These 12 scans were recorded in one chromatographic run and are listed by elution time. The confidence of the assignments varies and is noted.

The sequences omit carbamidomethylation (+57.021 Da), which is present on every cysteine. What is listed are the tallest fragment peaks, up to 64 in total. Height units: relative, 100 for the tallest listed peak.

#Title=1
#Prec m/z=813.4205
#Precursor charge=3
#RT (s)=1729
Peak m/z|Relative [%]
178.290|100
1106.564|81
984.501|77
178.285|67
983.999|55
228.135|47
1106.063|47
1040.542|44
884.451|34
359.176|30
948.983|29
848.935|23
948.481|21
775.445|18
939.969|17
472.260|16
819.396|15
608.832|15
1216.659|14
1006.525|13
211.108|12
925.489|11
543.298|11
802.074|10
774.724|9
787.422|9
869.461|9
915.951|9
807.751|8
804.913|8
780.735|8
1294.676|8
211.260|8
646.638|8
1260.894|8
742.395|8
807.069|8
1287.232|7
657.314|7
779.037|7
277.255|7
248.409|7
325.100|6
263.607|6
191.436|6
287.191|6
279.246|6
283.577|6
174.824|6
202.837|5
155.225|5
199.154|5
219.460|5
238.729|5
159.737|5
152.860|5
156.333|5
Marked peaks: 869.461: y(9); 1006.525: y(10) +H; 1216.659: y(12) +PL; 608.832: y(12)++; 848.935: y(16)++; 884.451: y(17)++ +A; 948.481: y(18)++ +Q; 983.999: y(19)++ +A; 1040.542: y(20)++ +L; 1106.063: y(21)++ +M; 228.135: b(2) +VQ; 359.176: b(3) +M; 472.260: b(4) +L; 543.298: b(5) +A; 742.395: b(7) +QA; 939.969: y(18)-NH3++; 211.108: b(2)-NH3; 807.751: p-NH3+++; 948.983: y(18)++ 13C; 984.501: y(19)++ 13C; 1106.564: y(21)++ 13C
Ranking: {"VQMLAQAAE[Methyl]EHPLHGGTGIAHTR": "20%", "VQMLAQAAEE[Methyl]HPLHGGTGIAHTR": "20%", "anything else": "60%"}
The doubt is over which residue is modified.

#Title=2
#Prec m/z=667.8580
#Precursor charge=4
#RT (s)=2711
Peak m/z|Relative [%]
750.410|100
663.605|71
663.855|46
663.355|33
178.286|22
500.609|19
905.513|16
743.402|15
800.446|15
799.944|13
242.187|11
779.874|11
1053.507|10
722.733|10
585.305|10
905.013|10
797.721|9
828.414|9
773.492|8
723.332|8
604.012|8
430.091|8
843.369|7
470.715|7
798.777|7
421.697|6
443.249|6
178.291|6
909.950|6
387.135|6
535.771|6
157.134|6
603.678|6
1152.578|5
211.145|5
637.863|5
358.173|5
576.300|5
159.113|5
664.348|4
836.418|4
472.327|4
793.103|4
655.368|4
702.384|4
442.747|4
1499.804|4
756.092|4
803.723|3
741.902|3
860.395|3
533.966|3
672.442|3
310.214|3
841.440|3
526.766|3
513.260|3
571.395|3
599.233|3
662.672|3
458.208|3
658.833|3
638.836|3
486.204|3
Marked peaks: 472.327: y(4); 571.395: y(5) +V; 672.442: y(6) +T; 773.492: y(7) +T; 1499.804: y(13); 750.410: y(13)++; 500.609: y(13)+++; 799.944: y(14)++ +V; 905.013: y(16)++ +PL; 603.678: y(16)+++; 722.733: y(20)+++; 860.395: b(8); 535.771: b(10)++ +PL; 585.305: b(11)++ +V; 741.902: y(13)-NH3++; 387.135: b(3)-NH3; 486.204: b(4)-NH3; 843.369: b(8)-NH3; 421.697: b(8)-H2O++; 470.715: b(9)-NH3++; 1053.507: b(10)-NH3; 526.766: b(10)-H2O++; 1152.578: b(11)-NH3; 576.300: b(11)-H2O++; 663.355: p-H2O++++; 663.605: p-NH3++++; 211.145: PL internal; 310.214: PLV internal; 358.173: NDK internal; 599.233: PE[Methyl]END internal; 604.012: y(16)+++ 13C; 663.855: p-NH3++++ 13C; 800.446: y(14)++ 13C; 905.513: y(16)++ 13C
Ranking: {"QM[Oxidation]QVGGKDPLVPE[Methyl]ENDKTTVIALR": "15%", "QM[Oxidation]QVGGKDPLVPEE[Methyl]NDKTTVIALR": "15%", "QM[Oxidation]QVGGKDPLVPEEND[Methyl]KTTVIALR": "5%", "anything else": "65%"}
The doubt is over which residue is modified.

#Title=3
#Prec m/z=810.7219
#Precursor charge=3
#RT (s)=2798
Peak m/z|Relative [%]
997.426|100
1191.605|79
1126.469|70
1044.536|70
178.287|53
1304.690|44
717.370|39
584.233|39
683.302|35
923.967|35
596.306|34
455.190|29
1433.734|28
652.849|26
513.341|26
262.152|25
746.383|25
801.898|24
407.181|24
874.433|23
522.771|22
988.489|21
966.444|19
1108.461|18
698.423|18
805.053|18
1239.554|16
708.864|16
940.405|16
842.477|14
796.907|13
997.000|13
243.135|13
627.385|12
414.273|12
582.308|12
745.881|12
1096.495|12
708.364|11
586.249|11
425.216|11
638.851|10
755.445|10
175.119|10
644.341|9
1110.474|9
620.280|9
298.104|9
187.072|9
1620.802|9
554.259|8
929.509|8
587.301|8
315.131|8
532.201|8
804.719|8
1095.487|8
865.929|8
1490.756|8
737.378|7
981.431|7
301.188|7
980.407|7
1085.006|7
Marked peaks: 175.119: y(1) +R; 262.152: y(2) +S; 425.216: y(3) +Y; 554.259: y(4) +E; 683.302: y(5) +E; 940.405: y(7) +EQ; 997.426: y(8) +G; 1126.469: y(9) +E; 1239.554: y(10) +L; 620.280: y(10)++; 301.188: b(3) +KAT; 414.273: b(4) +I; 513.341: b(5) +V; 627.385: b(6) +N; 698.423: b(7) +A; 755.445: b(8) +G; 842.477: b(9) +S; 929.509: b(10) +S; 1044.536: b(11) +D; 522.771: b(11)++; 1191.605: b(12) +F; 596.306: b(12)++; 1304.690: b(13) +L; 652.849: b(13)++; 1433.734: b(14) +E; 717.370: b(14)++; 1490.756: b(15) +G; 745.881: b(15)++; 874.433: b(17)++ +EQ; 1085.006: b(20)++ +EEY; 980.407: y(8)-NH3; 1108.461: y(9)-H2O; 587.301: b(12)-H2O++; 644.341: b(13)-NH3++; 708.364: b(14)-H2O++; 708.864: b(14)-NH3++; 804.719: p-H2O+++; 805.053: p-NH3+++; 187.072: EG internal; 243.135: LE internal; 315.131: GEQ internal
Ranking: {"KATIVNAGSSDFLEGEQEEYSR": "75%", "anything else": "25%"}

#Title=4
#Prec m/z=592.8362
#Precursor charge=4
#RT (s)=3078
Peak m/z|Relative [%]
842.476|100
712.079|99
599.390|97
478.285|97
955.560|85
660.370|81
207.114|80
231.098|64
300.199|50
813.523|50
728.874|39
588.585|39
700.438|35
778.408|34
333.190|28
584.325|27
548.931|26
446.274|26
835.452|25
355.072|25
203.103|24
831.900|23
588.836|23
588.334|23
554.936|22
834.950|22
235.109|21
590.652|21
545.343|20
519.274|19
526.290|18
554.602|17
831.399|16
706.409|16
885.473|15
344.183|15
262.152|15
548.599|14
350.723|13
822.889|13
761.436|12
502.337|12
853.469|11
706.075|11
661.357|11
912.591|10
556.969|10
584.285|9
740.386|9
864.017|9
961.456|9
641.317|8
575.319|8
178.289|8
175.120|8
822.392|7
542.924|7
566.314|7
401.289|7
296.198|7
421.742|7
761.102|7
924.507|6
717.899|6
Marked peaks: 175.120: y(1) +R; 401.289: y(3) +IL; 502.337: y(4) +T; 599.390: y(5) +P; 300.199: y(5)++; 700.438: y(6) +T; 350.723: y(6)++; 813.523: y(7) +L; 912.591: y(8) +V; 864.017: y(16)++; 712.079: y(20)+++; 761.102: y(21)+++ +F; 235.109: b(2) +SF; 961.456: b(9); 728.874: b(14)++; 778.408: b(15)++ +V; 519.274: b(15)+++; 834.950: b(16)++ +L; 556.969: b(16)+++; 885.473: b(17)++ +T; 590.652: b(17)+++; 207.114: a(2); 588.334: p-H2O++++; 588.585: p-NH3++++; 588.836: p-NH3++++ 13C; 761.436: y(21)+++ 13C; 835.452: b(16)++ 13C
Ranking: {"SFGNVHGVYKPGNVVLTPTILR": "99%"}
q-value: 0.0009

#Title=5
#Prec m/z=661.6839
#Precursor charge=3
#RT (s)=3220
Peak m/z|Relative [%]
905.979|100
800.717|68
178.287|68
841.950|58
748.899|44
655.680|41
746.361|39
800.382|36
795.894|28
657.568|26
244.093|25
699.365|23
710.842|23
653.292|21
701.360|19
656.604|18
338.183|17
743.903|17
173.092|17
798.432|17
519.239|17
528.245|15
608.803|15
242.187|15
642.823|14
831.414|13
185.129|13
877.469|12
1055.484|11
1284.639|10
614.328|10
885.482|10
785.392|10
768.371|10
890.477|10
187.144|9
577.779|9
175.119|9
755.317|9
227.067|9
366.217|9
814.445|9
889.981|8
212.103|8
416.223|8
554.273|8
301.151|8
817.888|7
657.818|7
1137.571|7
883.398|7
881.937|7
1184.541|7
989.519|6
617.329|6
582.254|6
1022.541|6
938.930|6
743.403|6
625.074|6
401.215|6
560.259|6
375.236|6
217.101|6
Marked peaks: 175.119: y(1) +R; 614.328: y(5); 701.360: y(6) +S; 814.445: y(7) +L; 885.482: y(8) +A; 1022.541: y(9) +H; 1137.571: y(10) +D; 1284.639: y(11) +F; 642.823: y(11)++; 699.365: y(12)++ +L; 748.899: y(13)++ +V; 798.432: y(14)++ +V; 841.950: y(15)++ +S; 877.469: y(16)++ +A; 905.979: y(17)++ +G; 173.092: b(2) +AT; 301.151: b(4) +GA; 212.103: b(3)-H2O; 655.680: p-H2O+++
Ranking: {"ATGASVVLFDHALSPAQE[Methyl]R": "85%", "anything else": "15%"}
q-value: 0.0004

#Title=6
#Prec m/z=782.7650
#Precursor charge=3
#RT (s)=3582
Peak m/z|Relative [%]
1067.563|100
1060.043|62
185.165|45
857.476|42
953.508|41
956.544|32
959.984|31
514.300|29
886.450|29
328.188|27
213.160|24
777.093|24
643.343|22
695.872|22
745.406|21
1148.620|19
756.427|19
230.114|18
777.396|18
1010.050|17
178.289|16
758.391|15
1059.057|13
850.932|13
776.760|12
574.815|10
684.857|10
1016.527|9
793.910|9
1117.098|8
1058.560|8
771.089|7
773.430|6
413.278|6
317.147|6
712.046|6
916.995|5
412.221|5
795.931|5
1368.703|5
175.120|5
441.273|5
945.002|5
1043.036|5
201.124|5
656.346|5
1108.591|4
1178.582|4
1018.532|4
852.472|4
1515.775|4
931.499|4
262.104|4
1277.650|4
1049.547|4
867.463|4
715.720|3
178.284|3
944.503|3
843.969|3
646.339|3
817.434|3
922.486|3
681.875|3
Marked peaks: 175.120: y(1) +R; 514.300: y(4) +PLE; 643.343: y(5) +E; 756.427: y(6) +L; 857.476: y(7) +T; 956.544: y(8) +V; 953.508: y(17)++; 1010.050: y(18)++ +I; 1067.563: y(19)++ +D; 712.046: y(19)+++; 1117.098: y(20)++ +V; 213.160: b(2) +LV; 328.188: b(3) +D; 441.273: b(4) +I; 695.872: b(13)++; 745.406: b(14)++ +V; 795.931: b(15)++ +T; 852.472: b(16)++ +L; 916.995: b(17)++ +E; 944.503: y(17)-H2O++; 945.002: y(17)-NH3++; 1058.560: y(19)-H2O++; 1059.057: y(19)-NH3++; 1108.591: y(20)-NH3++; 185.165: a(2); 413.278: a(4); 776.760: p-H2O+++; 777.093: p-NH3+++; 201.124: VT internal
Ranking: {"LVDIEQVSST[Dehydrated]HAKVTLEPLER": "80%", "anything else": "20%"}

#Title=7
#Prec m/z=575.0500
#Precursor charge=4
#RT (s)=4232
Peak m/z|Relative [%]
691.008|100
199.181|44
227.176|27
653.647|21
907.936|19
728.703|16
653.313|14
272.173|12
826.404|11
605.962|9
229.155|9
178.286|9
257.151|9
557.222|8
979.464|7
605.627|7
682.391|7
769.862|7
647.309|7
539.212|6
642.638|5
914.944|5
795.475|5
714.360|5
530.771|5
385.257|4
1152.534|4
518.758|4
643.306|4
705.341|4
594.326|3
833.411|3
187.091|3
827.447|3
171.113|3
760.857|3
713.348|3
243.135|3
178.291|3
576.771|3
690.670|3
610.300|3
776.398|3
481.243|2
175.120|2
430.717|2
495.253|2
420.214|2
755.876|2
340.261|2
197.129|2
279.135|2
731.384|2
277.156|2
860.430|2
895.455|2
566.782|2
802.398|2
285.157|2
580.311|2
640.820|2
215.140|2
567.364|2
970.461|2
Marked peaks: 175.120: y(1) +R; 481.243: y(3) +YE[Methyl]; 594.326: y(4) +L; 731.384: y(5) +H; 860.430: y(6) +E; 430.717: y(6)++; 1152.534: y(8) +YE; 576.771: y(8)++; 640.820: y(9)++ +K; 705.341: y(10)++ +E; 769.862: y(11)++ +E; 826.404: y(12)++ +L; 907.936: y(13)++ +Y; 605.627: y(13)+++; 979.464: y(14)++ +E[Methyl]; 653.313: y(14)+++; 691.008: y(15)+++ +L; 728.703: y(16)+++ +L; 227.176: b(2) +LL; 340.261: b(3) +L; 714.360: y(5)-NH3; 760.857: y(11)-H2O++; 970.461: y(14)-H2O++; 199.181: a(2); 215.140: LE-CO internal; 229.155: LE[Methyl]-CO internal; 243.135: LE internal; 257.151: LE[Methyl] internal; 277.156: YL internal; 420.214: LE[Methyl]Y internal; 605.962: y(13)+++ 13C; 653.647: y(14)+++ 13C
Ranking: {"LLLE[Methyl]YLEEKYEEHLYE[Methyl]R": "85%", "anything else": "15%"}
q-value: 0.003

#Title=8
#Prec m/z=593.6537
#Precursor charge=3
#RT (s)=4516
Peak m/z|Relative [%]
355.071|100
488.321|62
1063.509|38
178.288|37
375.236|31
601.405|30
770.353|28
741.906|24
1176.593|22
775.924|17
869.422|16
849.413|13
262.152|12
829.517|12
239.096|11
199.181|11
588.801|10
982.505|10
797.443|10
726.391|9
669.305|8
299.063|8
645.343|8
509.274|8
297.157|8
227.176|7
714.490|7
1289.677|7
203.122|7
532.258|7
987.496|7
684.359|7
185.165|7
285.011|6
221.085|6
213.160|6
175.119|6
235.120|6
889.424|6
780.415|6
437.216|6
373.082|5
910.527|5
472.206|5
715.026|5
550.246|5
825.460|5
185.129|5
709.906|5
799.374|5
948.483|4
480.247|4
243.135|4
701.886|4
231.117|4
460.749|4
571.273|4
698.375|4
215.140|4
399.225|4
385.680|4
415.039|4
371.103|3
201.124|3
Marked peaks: 509.274: y(5); 669.305: y(6) +C; 770.353: y(7) +T; 385.680: y(7)++; 869.422: y(8) +V; 982.505: y(9) +L; 726.391: y(13)++; 213.160: b(2) +VL; 571.273: b(5) +N[Deamidated]NE; 684.359: b(6) +I; 797.443: b(7) +I; 910.527: b(8) +L; 780.415: b(7)-NH3; 185.165: a(2)
Ranking: {"VLN[Deamidated]NEIILVTCGSAFK": "55%", "VLNN[Deamidated]EIILVTCGSAFK": "40%"}
The doubt is over which residue is modified.

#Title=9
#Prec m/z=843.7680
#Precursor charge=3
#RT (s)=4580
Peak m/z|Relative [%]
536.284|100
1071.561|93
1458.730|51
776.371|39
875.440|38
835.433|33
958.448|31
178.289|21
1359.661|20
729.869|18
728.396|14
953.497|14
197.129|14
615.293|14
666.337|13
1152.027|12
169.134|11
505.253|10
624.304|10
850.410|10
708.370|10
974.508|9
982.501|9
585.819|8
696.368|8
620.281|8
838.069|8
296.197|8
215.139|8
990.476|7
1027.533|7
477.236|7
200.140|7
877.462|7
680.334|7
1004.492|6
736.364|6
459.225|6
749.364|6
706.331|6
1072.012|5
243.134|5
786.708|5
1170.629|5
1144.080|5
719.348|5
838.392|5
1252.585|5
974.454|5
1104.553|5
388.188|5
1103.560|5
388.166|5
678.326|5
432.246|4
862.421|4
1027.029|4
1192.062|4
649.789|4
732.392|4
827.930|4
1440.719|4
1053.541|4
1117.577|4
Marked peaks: 505.253: y(4); 620.281: y(5) +D; 719.348: y(6) +V; 776.371: y(7) +G; 875.440: y(8) +V; 974.508: y(9) +V; 1071.561: y(10) +P; 536.284: y(10)++; 1170.629: y(11) +V; 585.819: y(11)++; 953.497: y(18)++; 1027.029: y(19)++ +F; 1144.080: y(21)++ +YA; 243.134: b(2) +EI; 477.236: b(4) +YA; 624.304: b(5) +F; 1359.661: b(12); 680.334: b(12)++; 1458.730: b(13) +V; 729.869: b(13)++; 827.930: b(15)++ +PV; 877.462: b(16)++ +V; 1053.541: y(10)-H2O; 388.188: b(3)-H2O; 459.225: b(4)-H2O; 1440.719: b(13)-H2O; 215.139: a(2); 169.134: VP-CO internal; 197.129: VP internal; 296.197: VPV internal; 1027.533: y(19)++ 13C
Ranking: {"EIYAFPDKQN[Ammonia-loss]GIVPVVGVDGWSR": "60%", "EIYAFPDKQ[Ammonia-loss]NGIVPVVGVDGWSR": "15%", "anything else": "25%"}
The doubt is over which residue is modified.

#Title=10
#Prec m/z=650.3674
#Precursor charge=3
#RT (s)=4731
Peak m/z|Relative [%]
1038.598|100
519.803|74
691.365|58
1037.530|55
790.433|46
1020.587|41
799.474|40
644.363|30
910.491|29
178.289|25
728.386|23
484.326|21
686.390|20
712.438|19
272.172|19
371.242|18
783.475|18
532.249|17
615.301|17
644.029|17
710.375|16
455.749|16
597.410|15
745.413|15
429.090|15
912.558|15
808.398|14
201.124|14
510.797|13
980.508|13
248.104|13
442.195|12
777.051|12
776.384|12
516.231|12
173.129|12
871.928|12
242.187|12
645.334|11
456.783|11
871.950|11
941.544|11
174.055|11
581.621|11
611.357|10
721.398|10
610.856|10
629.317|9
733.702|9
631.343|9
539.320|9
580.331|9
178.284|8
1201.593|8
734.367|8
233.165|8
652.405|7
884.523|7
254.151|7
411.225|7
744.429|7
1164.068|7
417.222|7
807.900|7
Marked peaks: 691.365: y(6); 790.433: y(7) +V; 980.508: y(8) +W[Trp->Kynurenin]; 1037.530: y(9) +G; 686.390: b(6); 799.474: b(7) +L; 912.558: b(8) +L; 456.783: b(8)++; 580.331: b(10)++ +GW[Trp->Kynurenin]; 242.187: y(2)-H2O; 371.242: b(3)-H2O; 233.165: a(2); 644.363: p-H2O+++; 411.225: PAEL internal
Ranking: {"FIKPAELLGW[Trp->Kynurenin]VDQTSLK": "40%", "anything else": "60%"}

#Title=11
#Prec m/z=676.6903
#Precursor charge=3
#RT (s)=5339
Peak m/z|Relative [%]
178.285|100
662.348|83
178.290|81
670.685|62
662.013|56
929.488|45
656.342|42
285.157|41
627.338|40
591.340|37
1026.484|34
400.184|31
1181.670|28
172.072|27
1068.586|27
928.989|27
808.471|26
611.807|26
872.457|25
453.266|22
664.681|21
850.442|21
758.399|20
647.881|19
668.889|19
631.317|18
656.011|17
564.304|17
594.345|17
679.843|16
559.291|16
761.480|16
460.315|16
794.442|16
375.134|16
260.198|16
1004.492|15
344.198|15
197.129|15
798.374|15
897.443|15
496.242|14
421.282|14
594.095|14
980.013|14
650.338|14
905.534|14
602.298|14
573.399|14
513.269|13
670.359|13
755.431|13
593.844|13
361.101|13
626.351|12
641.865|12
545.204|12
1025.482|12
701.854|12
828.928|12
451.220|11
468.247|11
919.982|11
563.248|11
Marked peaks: 260.198: y(2) +LK; 460.315: y(4) +SL; 573.399: y(5) +I; 761.480: y(7) +ST; 905.534: y(9) +GS; 453.266: y(9)++; 701.854: y(14)++; 758.399: y(15)++ +I; 872.457: y(17)++ +DL; 928.989: y(18)++ +L; 172.072: b(2) +NG; 285.157: b(3) +L; 400.184: b(4) +D; 513.269: b(5) +L; 626.351: b(6) +I; 919.982: y(18)-H2O++; 496.242: b(5)-NH3; 670.685: p-H2O+++; 929.488: y(18)++ 13C
Ranking: {"NGLDLILSGDTGSSTISLLK and an aluminium ion in place of three protons (+23.958 Da), position not fixed by the fragments": "90%"}

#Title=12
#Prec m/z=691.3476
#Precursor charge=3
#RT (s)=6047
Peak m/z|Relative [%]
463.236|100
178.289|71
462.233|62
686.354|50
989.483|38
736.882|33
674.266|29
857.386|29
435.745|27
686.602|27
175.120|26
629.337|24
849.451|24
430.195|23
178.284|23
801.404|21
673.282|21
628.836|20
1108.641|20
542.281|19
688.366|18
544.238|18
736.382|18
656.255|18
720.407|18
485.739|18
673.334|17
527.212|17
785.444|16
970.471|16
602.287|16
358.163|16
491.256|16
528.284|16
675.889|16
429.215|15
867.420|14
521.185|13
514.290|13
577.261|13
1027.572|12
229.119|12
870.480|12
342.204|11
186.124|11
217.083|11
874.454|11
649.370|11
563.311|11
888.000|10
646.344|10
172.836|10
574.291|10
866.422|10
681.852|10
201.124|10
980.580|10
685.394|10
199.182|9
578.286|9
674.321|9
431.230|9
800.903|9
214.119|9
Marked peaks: 646.344: y(5); 874.454: y(7) +EV; 989.483: y(8) +D; 229.119: b(2) +DI; 857.386: b(7); 970.471: b(8) +L; 485.739: b(8)++; 542.281: b(9)++ +L; 429.215: y(7)-NH3++; 201.124: a(2)
Ranking: {"DIRDPMELLDEVE[Methyl]NELK": "20%", "DIRDPMELLDEVENE[Methyl]LK": "20%", "anything else": "60%"}
The doubt is over which residue is modified.

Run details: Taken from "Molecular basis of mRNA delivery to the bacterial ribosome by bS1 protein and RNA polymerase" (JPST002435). The origin of the sample is Escherichia coli. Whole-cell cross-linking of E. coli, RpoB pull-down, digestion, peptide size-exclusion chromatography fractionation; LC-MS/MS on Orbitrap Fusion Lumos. The sample: fraction: peptide SEC fraction 8. Cleavage enzyme: trypsin. The measurements used Orbitrap Fusion Lumos as the mass spectrometer and HCD for fragmentation.